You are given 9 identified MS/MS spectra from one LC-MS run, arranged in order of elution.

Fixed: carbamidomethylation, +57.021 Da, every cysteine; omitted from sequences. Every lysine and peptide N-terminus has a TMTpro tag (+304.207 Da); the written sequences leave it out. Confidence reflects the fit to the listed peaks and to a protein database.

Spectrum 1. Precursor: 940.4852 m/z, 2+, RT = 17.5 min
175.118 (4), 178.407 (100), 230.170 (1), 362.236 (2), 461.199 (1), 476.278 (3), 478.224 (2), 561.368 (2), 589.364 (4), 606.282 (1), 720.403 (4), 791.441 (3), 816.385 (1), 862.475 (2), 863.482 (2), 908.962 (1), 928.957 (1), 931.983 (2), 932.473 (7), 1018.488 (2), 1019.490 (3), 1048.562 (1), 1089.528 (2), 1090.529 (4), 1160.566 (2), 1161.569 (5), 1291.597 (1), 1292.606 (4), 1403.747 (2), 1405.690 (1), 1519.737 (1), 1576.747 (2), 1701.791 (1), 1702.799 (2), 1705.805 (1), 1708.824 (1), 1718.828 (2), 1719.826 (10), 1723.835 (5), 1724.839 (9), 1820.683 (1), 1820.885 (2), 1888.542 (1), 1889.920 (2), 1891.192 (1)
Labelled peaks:
175.118: y1
362.236: b1
461.199: y4-17
476.278: b2
478.224: y4
561.368: a3
589.364: b3
606.282: y5
720.403: b4
791.441: b5
816.385: y7-17
862.475: b6
863.482: b6 M+1
1018.488: y9
1089.528: y10
1160.566: y11
1291.597: y12
Top hit: GNLMAAGQNLQSSER (prob. 0.99)
Monoisotopic mass: 1878.9542 Da | Share of listed intensity explained: 18% | Order not fixed by the main ion series: G7-L10, S12-E14

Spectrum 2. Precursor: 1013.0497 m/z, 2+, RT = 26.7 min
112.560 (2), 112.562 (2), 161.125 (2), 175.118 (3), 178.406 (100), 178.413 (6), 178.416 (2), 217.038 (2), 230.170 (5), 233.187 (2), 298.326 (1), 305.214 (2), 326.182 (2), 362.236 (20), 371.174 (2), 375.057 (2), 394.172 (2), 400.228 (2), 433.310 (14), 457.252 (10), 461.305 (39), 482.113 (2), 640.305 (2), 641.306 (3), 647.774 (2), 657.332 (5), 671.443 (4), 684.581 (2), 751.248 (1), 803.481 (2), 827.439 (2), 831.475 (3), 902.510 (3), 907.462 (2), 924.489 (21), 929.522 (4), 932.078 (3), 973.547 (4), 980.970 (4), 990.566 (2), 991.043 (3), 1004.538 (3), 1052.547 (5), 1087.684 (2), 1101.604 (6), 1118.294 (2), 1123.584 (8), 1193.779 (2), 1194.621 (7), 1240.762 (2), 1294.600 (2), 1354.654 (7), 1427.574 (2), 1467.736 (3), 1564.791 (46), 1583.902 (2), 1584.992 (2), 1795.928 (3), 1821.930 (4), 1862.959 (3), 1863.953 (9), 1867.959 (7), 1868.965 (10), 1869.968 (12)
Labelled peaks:
175.118: y1
305.214: intact tag
326.182: y3-17
362.236: b1
371.174: internal PLC
400.228: y4
433.310: a2
457.252: y5
461.305: b2
640.305: y7-17
641.306: internal PLCAAQ
657.332: y7
671.443: b4
803.481: a5
827.439: y9
831.475: b5
902.510: b6
907.462: y10-17
924.489: y10
973.547: b7
1004.538: parent-17^2
1052.547: y11
1101.604: b8
1123.584: y12
1194.621: y13
1354.654: y14
1467.736: y15
1564.791: y16
Top hit: GVPLCAAQPAVAEGGPAR (prob. 0.99)
Monoisotopic mass: 2024.0798 Da | Share of listed intensity explained: 52% | Order not fixed by the main ion series: A10-V11, A12-E13, G15-A17

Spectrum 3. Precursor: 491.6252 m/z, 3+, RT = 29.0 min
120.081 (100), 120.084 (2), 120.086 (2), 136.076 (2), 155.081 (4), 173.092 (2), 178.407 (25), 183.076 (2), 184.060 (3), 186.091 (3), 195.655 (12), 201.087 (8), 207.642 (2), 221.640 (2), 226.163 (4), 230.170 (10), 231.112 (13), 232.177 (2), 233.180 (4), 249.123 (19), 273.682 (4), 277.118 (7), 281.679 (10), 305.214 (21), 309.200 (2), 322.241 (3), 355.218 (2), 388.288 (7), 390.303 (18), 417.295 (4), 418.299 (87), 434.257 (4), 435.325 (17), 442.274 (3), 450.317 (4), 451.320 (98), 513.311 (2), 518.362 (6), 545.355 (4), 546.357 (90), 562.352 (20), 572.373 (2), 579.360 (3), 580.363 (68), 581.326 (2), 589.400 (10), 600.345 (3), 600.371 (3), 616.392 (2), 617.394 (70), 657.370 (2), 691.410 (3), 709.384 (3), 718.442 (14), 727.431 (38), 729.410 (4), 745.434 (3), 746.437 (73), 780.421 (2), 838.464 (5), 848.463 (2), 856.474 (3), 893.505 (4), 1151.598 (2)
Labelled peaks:
120.081: imm. F
173.092: internal AE-28
183.076: internal AE-18
201.087: internal AE
226.163: y1^2
249.123: internal EF-28
277.118: internal EF
281.679: y2-18^2
305.214: intact tag
355.218: y3-18^2
390.303: a1
418.299: b1
451.320: y1
518.362: a2
546.357: b2
562.352: y2-18
580.363: y2
589.400: a3
600.371: b3-17
617.394: b3
718.442: a4
727.431: y3
729.410: b4-17
746.437: b4
838.464: y4-18
856.474: y4
893.505: b5
Top hit: IQAEFEK (prob. 0.99)
Monoisotopic mass: 1471.8532 Da | Share of listed intensity explained: 82% | Order not fixed by the main ion series: none

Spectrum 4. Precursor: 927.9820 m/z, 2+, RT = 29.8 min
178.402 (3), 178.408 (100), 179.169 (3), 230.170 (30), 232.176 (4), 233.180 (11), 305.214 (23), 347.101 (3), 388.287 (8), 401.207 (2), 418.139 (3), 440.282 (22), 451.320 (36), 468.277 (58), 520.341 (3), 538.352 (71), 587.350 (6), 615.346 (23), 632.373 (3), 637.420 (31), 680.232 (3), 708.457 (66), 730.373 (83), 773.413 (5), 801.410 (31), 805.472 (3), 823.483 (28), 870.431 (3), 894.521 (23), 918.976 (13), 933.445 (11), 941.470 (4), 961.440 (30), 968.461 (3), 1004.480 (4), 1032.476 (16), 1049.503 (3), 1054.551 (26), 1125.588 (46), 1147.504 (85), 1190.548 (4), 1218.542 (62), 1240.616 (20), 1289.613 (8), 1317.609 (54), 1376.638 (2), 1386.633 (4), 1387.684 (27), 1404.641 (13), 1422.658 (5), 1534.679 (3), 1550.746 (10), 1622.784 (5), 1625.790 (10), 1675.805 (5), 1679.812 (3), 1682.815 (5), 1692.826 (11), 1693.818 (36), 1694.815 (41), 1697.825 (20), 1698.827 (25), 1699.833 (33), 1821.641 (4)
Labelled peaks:
305.214: intact tag
347.101: internal DAC
418.139: internal DACA
440.282: a1
451.320: y1
468.277: b1
520.341: y2-18
538.352: y2
587.350: a2
615.346: b2
637.420: y3
708.457: y4
730.373: b3
773.413: a4
801.410: b4
805.472: y5-18
823.483: y5
894.521: y6
918.976: parent-18^2
933.445: a5
961.440: b5
1004.480: a6
1032.476: b6
1054.551: y7
1125.588: y8
1147.504: b7
1190.548: a8
1218.542: b8
1240.616: y9
1289.613: a9
1317.609: b9
1376.638: a10
1386.633: b10-18
1387.684: y10
1404.641: b10
Top hit: YFDACADAVSK (prob. 0.99)
Monoisotopic mass: 1853.9479 Da | Share of listed intensity explained: 70% | Order not fixed by the main ion series: none

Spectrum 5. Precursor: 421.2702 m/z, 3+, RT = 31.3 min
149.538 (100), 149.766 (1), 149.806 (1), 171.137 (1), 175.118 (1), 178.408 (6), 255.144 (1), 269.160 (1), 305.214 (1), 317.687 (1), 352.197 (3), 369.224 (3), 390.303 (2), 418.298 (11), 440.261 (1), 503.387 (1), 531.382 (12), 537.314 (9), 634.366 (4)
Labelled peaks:
175.118: y1
255.144: y2-17
269.160: y5^2
305.214: intact tag
317.687: y6^2
352.197: y3-17
369.224: y3
390.303: a1
418.298: b1
440.261: y4
503.387: a2
531.382: b2
537.314: y5
634.366: y6
Top hit: LLPPPAPPR (prob. 0.99)
Monoisotopic mass: 1260.7879 Da | Share of listed intensity explained: 32% | Order not fixed by the main ion series: none

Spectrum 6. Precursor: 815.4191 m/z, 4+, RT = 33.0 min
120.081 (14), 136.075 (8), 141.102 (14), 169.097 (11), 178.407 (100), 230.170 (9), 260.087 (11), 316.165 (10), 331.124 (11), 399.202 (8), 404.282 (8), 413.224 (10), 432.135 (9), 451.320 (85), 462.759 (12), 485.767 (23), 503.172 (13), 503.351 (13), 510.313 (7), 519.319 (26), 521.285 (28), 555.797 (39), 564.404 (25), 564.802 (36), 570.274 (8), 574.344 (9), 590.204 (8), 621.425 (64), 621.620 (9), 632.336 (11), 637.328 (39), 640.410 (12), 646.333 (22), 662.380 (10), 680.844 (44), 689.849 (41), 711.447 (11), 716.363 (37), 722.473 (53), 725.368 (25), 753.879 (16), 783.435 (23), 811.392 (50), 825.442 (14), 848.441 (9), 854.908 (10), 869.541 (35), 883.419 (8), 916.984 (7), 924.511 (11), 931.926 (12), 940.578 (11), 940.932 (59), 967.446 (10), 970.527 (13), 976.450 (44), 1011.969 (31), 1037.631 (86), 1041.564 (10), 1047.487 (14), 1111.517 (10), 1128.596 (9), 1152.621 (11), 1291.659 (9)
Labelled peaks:
120.081: imm. F
136.075: imm. Y
141.102: internal PA-28
169.097: internal PA
260.087: internal SGD
316.165: internal PAF
331.124: internal ASGD
404.282: b1
451.320: y1
485.767: b7^2
503.351: b2
510.313: y7-18^2
519.319: y7^2
521.285: b8^2
555.797: b9-18^2
564.404: y2
564.802: b9^2
574.344: y8-18^2
621.425: y3
637.328: b10-18^2
640.410: b3
646.333: b10^2
680.844: b11-18^2
689.849: b11^2
711.447: b4
716.363: b12-18^2
722.473: y4
725.368: b12^2
753.879: b13^2
811.392: b14^2
854.908: b15^2
869.541: y5
883.419: b16^2
931.926: b17-18^2
940.578: y6
940.932: b17^2
967.446: b18-18^2
970.527: b7
976.450: b18^2
1011.969: b19^2
1037.631: y7
1041.564: b8
1047.487: b20^2
1111.517: b21^2
1128.596: b9
1291.659: b10
Top hit: VVHASGDASYSAGDSGDAAAQPAFTGIK (prob. 0.99)
Monoisotopic mass: 3257.6450 Da | Share of listed intensity explained: 81% | Order not fixed by the main ion series: S5-D7

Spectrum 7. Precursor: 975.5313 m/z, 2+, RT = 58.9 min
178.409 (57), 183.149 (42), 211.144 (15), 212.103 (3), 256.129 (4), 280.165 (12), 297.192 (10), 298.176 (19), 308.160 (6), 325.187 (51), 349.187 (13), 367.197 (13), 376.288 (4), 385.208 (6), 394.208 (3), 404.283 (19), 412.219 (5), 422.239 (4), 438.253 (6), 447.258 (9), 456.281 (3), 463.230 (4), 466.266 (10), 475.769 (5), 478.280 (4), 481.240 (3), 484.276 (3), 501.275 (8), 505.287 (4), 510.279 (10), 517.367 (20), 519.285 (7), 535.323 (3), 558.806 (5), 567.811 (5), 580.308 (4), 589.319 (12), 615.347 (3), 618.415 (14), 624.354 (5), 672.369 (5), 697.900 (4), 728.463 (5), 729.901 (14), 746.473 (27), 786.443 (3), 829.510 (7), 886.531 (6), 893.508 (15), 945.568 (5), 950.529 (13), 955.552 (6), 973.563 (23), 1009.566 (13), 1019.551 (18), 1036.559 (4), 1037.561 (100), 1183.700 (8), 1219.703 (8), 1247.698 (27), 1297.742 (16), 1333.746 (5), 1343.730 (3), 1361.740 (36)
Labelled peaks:
280.165: internal SPL-18
298.176: internal SPL
325.187: internal PLN
376.288: a1
385.208: internal PISS
404.283: b1
412.219: internal SPLN
422.239: internal PLNP
484.276: internal PISSV
517.367: b2
535.323: internal PLNPI
589.319: y6
618.415: b3
728.463: b4-18
746.473: b4
829.510: b5-64
886.531: b6-64
893.508: b5
950.529: b6
973.563: b7-64
1009.566: a7
1019.551: b7-18
1037.561: b7
1183.700: b9-64
1219.703: a9
1247.698: b9
1297.742: b10-64
1333.746: a10
1343.730: b10-18
1361.740: b10
Top hit: VLTQM[+15.9949]GSPLNPISSVS (prob. 0.99)
Monoisotopic mass: 1949.0464 Da | Share of listed intensity explained: 63% | Order not fixed by the main ion series: P8-L9, P11-S16

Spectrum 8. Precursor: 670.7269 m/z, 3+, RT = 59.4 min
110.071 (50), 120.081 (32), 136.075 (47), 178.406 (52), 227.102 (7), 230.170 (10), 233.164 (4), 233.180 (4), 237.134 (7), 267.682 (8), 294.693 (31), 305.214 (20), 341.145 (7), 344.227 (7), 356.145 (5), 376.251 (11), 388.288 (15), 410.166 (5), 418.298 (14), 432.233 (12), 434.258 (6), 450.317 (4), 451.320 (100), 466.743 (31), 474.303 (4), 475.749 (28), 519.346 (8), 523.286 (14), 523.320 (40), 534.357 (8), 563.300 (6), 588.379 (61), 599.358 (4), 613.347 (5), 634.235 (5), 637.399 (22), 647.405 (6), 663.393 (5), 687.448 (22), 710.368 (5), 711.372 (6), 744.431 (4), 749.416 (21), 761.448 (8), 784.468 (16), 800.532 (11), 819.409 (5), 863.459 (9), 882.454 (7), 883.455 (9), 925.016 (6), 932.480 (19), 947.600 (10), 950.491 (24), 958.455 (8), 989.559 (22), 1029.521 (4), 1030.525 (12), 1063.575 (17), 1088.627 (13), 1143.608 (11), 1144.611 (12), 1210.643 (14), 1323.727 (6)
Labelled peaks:
110.071: imm. H
120.081: imm. F
227.102: internal PE
237.134: internal VH
294.693: y2^2
305.214: intact tag
341.145: internal PEN
344.227: y3^2
376.251: b1
451.320: y1
474.303: y5^2
523.320: b2
588.379: y2
687.448: y3
744.431: y10^2
749.416: b4
800.532: y4
863.459: b5
932.480: b6-18
947.600: y5
950.491: b6
1063.575: b7
1210.643: b8
1323.727: b9
Top hit: AFPENSLFLVHK (prob. 0.99)
Monoisotopic mass: 2009.1595 Da | Share of listed intensity explained: 53% | Order not fixed by the main ion series: P3-E4

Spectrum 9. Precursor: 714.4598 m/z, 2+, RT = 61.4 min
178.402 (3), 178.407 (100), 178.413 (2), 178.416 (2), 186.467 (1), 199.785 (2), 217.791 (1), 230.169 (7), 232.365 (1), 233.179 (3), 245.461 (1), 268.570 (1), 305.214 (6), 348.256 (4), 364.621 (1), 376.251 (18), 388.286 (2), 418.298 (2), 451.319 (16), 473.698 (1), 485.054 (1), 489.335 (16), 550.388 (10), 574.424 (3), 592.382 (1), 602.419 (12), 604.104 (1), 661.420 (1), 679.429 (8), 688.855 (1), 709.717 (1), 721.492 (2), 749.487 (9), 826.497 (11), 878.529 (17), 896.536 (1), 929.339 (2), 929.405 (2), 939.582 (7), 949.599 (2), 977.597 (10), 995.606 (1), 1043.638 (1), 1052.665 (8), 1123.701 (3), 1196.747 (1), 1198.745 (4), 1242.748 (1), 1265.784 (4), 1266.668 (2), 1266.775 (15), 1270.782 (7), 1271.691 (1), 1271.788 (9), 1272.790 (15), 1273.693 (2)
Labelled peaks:
305.214: intact tag
348.256: a1
376.251: b1
451.319: y1
489.335: b2
550.388: y2
574.424: a3
602.419: b3
661.420: y3-18
679.429: y3
721.492: a4
749.487: b4
826.497: y4
878.529: b5
939.582: y5
949.599: a6
977.597: b6
1052.665: y6
Top hit: ALLFEVK (prob. 0.99)
Monoisotopic mass: 1426.9045 Da | Share of listed intensity explained: 43% | Order not fixed by the main ion series: none

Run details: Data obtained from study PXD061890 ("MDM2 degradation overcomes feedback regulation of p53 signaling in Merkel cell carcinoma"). The specimen is from Homo sapiens. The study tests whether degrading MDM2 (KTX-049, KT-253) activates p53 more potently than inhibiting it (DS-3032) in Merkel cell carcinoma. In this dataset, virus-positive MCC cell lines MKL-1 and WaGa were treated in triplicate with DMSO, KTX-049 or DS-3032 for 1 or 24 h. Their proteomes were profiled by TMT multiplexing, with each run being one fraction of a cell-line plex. Digestion was done with trypsin. The instrument in this experiment was Orbitrap Fusion Lumos; ions were fragmented by HCD.